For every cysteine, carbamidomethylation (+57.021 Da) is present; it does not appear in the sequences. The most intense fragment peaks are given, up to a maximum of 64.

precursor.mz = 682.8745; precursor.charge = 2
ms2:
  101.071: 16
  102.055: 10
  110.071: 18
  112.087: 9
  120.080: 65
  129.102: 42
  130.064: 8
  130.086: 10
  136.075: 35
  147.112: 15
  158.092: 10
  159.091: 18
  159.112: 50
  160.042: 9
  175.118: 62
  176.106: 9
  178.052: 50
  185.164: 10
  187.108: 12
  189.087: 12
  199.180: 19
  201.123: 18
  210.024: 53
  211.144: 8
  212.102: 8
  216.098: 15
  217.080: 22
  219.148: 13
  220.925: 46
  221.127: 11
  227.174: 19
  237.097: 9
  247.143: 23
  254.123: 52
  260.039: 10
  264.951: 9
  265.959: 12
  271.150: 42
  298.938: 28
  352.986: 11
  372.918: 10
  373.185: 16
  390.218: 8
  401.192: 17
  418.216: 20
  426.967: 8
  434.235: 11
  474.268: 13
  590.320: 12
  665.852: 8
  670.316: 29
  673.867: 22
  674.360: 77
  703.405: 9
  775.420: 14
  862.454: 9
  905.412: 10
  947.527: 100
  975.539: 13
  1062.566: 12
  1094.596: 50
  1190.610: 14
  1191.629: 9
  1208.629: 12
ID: NRFPFLSLSQR [99%]
Molecular formula: C62H97N19O16
Monoisotopic mass: 1363.7361 Da
Error: -1.2 ppm
Intensity explained: 50%
Backbone bonds with an ion: 8 of 10
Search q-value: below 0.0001
Measured neutral mass: 1363.734 Da
Residues whose order the peaks leave open: N1-R2, P4-F5
Annotated peaks:
175.118: y1
590.320: y5
703.405: y6
947.527: y8
474.268: y8^2+
1094.596: y9
271.150: b2
418.216: b3
775.420: b6
862.454: b7
975.539: b8
1062.566: b9
1190.610: b10
158.092: y1-NH3
373.185: y3-NH3
254.123: b2-NH3
401.192: b3-NH3
390.218: a3
673.867: p-H2O^2+
674.360: p-NH3^2+
201.123: LS internal
216.098: SQ internal
101.071: imm(Q)
112.087: imm(R-NH3)
120.080: imm(F)

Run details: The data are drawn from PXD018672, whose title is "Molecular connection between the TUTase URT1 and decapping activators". Sample organism: Arabidopsis thaliana. Enzyme: trypsin.